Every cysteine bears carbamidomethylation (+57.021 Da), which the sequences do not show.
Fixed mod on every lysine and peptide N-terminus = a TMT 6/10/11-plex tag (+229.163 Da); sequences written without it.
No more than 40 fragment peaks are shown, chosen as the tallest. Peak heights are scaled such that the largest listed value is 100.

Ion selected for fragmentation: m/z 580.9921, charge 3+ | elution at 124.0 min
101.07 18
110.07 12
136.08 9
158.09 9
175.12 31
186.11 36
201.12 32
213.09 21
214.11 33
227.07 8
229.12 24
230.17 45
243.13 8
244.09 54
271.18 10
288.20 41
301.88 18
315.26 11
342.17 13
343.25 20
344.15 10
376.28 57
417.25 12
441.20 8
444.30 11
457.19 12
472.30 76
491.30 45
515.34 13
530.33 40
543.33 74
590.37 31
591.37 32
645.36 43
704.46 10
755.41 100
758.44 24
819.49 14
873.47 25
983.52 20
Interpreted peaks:
* 158.09 = y1-NH3
* 175.12 = y1
* 201.12 = internal DI-CO
* 213.09 = internal PD
* 229.12 = internal DI
* 230.17 = cleaved tag
* 243.13 = internal LE
* 271.18 = y2-NH3
* 288.20 = y2
* 315.26 = a1
* 343.25 = b1
* 344.15 = internal DID
* 417.25 = y3
* 441.20 = internal PDID
* 444.30 = a2
* 472.30 = b2
* 515.34 = a3
* 530.33 = y4
* 543.33 = b3
* 645.36 = y5
* 755.41 = b5
* 758.44 = y6
* 873.47 = y7
* 983.52 = b7
Peptide: LEAPDIDLDLELR
P(correct): 99%
Modified residues: only the fixed ones
Elemental formula: C74[13C]4H130N17[15N]O26
Calculated monoisotopic mass: 1739.9508 Da
Mass error: +2.1 ppm
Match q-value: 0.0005

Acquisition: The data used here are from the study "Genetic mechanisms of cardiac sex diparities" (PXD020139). The biological source of the sample is Mus musculus. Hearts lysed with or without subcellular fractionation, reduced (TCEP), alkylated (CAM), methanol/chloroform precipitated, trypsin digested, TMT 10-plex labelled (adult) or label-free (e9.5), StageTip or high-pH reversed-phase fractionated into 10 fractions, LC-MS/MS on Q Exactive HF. Sample details: material: heart; mixed conditions: sexes and strains or genotypes in one TMT set; fraction: 3. Peptides were generated by digestion with trypsin. Setup: Q Exactive HF, HCD.